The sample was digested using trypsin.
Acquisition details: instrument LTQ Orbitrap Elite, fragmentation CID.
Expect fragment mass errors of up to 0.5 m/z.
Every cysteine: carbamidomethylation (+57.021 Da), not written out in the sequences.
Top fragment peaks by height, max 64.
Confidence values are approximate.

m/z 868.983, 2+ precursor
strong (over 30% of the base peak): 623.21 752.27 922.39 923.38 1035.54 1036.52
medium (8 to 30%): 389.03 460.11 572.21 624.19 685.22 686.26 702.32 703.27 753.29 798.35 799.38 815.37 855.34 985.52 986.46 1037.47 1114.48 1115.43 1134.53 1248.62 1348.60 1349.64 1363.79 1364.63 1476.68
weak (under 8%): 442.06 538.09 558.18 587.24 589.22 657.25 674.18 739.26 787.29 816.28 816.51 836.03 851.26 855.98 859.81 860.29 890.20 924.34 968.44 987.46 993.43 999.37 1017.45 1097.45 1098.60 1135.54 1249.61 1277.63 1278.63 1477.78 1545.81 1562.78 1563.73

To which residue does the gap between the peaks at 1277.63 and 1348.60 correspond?
Gap of 70.97 observed, consistent with residue mass 71.04 for alanine (A).

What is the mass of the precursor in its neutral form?
The calculation (m/z − 1.00728) × 2 returns 1735.951 Da.

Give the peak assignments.
389.03 → y3
460.11 → y4
623.21 → y5
752.27 → y6
922.39 → y8
1035.54 → y9
1134.53 → y10
1248.62 → y11
1363.79 → y12
1476.68 → y13
702.32 → b6
815.37 → b7
985.52 → b9
1114.48 → b10
1277.63 → b11
1348.60 → b12
1562.78 → b14
1017.45 → y9-H2O
685.22 → b6-NH3
798.35 → b7-NH3
855.34 → b8-NH3
968.44 → b9-NH3
1097.45 → b10-NH3
1545.81 → b14-NH3
787.29 → a7
859.81 → prec-H2O++
624.19 → y5 iso1
686.26 → b6-NH3 iso1
703.27 → b6 iso1
753.29 → y6 iso1
799.38 → b7-NH3 iso1
816.28 → b7 iso1
923.38 → y8 iso1
986.46 → b9 iso1
1036.52 → y9 iso1
1115.43 → b10 iso1
1135.54 → y10 iso1
1278.63 → b11 iso1
1349.64 → b12 iso1
1477.78 → y13 iso1
1563.73 → b14 iso1

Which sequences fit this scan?
IFIDNVLGLEYATIR, 0.99

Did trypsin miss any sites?
No, none.

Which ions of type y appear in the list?
y3, y4, y5, y6, y8, y9, y10, y11, y12 and y13.

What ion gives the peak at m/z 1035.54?
m/z 1035.54 is y9: the last 9 residues (LGLEYATIR), charge 1+.

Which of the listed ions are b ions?
b6, b7, b9, b10, b11, b12 and b14.